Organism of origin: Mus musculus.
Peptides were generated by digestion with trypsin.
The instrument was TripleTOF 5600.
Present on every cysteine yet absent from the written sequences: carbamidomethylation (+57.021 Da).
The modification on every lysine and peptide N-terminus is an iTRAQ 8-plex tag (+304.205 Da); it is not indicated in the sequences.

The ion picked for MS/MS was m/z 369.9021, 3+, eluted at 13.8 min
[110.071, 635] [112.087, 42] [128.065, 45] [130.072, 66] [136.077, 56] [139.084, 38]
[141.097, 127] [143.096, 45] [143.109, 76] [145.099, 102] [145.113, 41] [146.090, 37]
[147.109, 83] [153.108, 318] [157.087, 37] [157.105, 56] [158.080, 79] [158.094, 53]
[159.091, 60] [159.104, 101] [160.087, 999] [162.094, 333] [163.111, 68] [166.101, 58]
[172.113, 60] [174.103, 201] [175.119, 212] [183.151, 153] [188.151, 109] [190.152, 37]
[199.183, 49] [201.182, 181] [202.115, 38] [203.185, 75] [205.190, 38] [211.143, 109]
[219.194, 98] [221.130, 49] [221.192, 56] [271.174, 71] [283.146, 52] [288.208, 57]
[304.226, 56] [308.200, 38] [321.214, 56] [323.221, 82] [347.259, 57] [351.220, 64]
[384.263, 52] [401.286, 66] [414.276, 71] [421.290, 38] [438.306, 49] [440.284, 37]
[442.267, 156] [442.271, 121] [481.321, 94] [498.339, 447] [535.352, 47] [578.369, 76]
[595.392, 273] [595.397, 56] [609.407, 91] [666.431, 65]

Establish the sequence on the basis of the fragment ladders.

In neutral form, the 3+ precursor at m/z 369.9021 has a mass of 1106.684 Da.

The y-ion series, read from the C-terminus, with a start of 19.018 (water plus a proton):
y1 175.119: +156.101 = R
y3 401.286: +226.167 = tentatively L/I + L/I
y4 498.339: +97.053 = P
y5 595.392: +97.053 = P
y6 666.431: +71.039 = A
From the last y ion to the intact peptide (MH+): 441.26 = H with the terminal +304.21

Sequence with mass gaps: HAPP[gap 226.167]R.

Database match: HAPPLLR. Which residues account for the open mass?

Gap 226.167 -> LL (226.168)
Calculated mass 1106.687 Da; observed 1106.684 Da.

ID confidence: 99%
Peak labels:
immonium H	110.071
immonium R-NH3	112.087
y1-NH3	158.094
y1	175.119
y2-NH3	271.174
y3-NH3	384.263
y3	401.286
a1	414.276
b1	442.271
y4	498.339
y5-NH3	578.369
y5	595.392
y6	666.431